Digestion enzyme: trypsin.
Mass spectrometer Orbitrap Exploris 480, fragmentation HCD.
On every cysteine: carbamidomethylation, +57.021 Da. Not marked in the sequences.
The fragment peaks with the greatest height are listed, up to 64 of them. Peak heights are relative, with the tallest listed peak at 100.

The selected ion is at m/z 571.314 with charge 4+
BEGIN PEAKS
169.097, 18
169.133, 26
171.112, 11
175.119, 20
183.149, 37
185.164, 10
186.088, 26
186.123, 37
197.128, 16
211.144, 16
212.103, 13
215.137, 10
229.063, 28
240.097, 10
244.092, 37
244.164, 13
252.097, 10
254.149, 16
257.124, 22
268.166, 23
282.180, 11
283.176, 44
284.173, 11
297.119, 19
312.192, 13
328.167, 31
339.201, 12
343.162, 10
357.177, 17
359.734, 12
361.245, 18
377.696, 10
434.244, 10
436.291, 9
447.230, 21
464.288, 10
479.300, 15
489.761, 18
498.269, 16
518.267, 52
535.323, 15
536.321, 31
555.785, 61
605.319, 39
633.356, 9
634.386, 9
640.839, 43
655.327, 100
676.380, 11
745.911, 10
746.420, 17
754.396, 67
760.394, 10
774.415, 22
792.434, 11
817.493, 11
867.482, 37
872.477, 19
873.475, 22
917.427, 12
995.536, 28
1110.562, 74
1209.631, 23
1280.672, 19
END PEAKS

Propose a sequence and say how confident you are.
AANPGKPVGPIAVN[Deamidated]QIVHASNAR
Certainty: confident

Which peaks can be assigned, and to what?
175.12 -> y1 | 447.23 -> y4 | 518.27 -> y5 | 655.33 -> y6 | 328.17 -> y6^2+ | 754.40 -> y7 | 377.70 -> y7^2+ | 867.48 -> y8 | 434.24 -> y8^2+ | 995.54 -> y9 | 498.27 -> y9^2+ | 1110.56 -> y10 | 555.79 -> y10^2+ | 1209.63 -> y11 | 605.32 -> y11^2+ | 1280.67 -> y12 | 640.84 -> y12^2+ | 745.91 -> y14^2+ | 774.42 -> y15^2+ | 872.48 -> y17^2+ | 257.12 -> b3 | 792.43 -> b9 | 489.76 -> y9-NH3^2+ | 240.10 -> b3-NH3 | 169.13 -> internal-PV-CO | 171.11 -> internal-AV | 183.15 -> internal-PI-CO | 186.09 -> internal-AN | 186.12 -> internal-GK | 197.13 -> internal-PV | 211.14 -> internal-PI | 212.10 -> internal-NP | 244.09 -> internal-N[Deamidated]Q | 254.15 -> internal-PVG | 268.17 -> internal-GPI | 282.18 -> internal-PIA | 283.18 -> internal-PGK | 339.20 -> internal-GPIA | 343.16 -> internal-VN[Deamidated]Q | 357.18 -> internal-N[Deamidated]QI | 464.29 -> internal-PVGPI | 479.30 -> internal-PGKPV | 535.32 -> internal-PVGPIA | 536.32 -> internal-PGKPVG | 746.42 -> y14^2+ 13C

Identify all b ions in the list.
b3 and b9.